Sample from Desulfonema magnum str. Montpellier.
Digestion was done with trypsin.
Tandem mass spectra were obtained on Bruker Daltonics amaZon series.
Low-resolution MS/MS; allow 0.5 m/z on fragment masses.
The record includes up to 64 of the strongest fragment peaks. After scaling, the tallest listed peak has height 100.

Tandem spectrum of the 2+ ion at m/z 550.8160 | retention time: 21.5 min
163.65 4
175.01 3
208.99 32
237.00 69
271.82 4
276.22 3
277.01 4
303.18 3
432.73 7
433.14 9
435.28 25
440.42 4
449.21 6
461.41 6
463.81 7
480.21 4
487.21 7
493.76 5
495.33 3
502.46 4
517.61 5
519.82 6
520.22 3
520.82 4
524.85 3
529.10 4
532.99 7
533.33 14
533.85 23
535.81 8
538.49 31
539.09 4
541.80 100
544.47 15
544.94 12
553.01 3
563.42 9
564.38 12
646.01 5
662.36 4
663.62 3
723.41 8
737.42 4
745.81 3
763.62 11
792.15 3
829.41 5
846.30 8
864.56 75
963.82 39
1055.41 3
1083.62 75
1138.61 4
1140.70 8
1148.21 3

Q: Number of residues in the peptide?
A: Residues: 9.

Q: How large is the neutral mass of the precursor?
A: The value is 1099.617 Da, the product of (m/z − 1.00728) and 2.

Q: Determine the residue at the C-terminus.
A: Arginine, R.

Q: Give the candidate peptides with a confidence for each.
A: HVTTVKPYR (99%)

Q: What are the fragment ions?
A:
541.80: p-H2O++
864.56: y7
237.00: b2
963.82: y8
208.99: a2
538.49: b5
435.28: y3
763.62: y6 or b7
433.14: y7++
563.42: y4

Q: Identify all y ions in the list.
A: y3, y4, y7 and y8.

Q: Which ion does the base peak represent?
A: m/z 541.80 is assigned as p-H2O++, that is, the whole peptide after loss of water.